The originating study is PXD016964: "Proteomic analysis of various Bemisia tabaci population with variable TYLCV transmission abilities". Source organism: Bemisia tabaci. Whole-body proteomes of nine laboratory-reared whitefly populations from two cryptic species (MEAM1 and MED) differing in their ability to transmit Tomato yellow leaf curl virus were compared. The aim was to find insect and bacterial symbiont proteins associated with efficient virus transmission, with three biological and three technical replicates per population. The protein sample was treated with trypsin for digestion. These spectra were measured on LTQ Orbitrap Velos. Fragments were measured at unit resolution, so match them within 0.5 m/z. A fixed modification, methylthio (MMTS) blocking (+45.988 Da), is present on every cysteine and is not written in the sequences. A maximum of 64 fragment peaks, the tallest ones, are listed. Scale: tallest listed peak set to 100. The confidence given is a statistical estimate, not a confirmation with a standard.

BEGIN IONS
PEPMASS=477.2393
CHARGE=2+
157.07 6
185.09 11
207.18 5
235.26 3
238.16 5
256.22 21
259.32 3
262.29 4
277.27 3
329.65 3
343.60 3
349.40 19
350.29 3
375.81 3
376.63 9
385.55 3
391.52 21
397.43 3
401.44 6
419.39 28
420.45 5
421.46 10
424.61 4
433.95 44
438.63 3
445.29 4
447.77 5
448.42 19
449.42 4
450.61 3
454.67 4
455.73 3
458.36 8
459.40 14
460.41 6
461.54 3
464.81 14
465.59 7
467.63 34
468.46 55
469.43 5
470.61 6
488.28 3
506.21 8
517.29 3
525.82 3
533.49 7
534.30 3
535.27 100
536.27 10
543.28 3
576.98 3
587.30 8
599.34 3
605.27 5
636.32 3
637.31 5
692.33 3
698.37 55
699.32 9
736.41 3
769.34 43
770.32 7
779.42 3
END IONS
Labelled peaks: y_2 (262.29) | y_3 (349.40) | y_4 (448.42) | y_5 (535.27) | y_6 (698.37) | y_7 (769.34) | y_8(2+) (433.95) | b_2 (185.09) | b_3 (256.22) | b_4 (419.39) | b_5 (506.21) | b_6 (605.27) | b_7 (692.33) | b_8 (779.42) | y_5-H2O (517.29) | b_3-H2O (238.16) | b_5-H2O (488.28) | b_6-H2O (587.30) | precursor-H2O(2+) (468.46) | y_3 isotope (350.29) | b_4 isotope (420.45) | y_4 isotope (449.42) | y_5 isotope (536.27) | y_6 isotope (699.32) | y_7 isotope (770.32)
Leading candidate: SPAYSVSSR
Probability correct: 99%
Runners-up: none in contention
Modified residues: none | Calculated monoisotopic mass: 952.4614 Da | Explained intensity: 67% | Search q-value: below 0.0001 | Protein match: Outer dense fiber protein 3 (BEMITA_LOCUS11896, A0A9P0AK45) | Position in protein: 191-199 | Neutral mass: 952.464 Da | Stretches of unproven order: none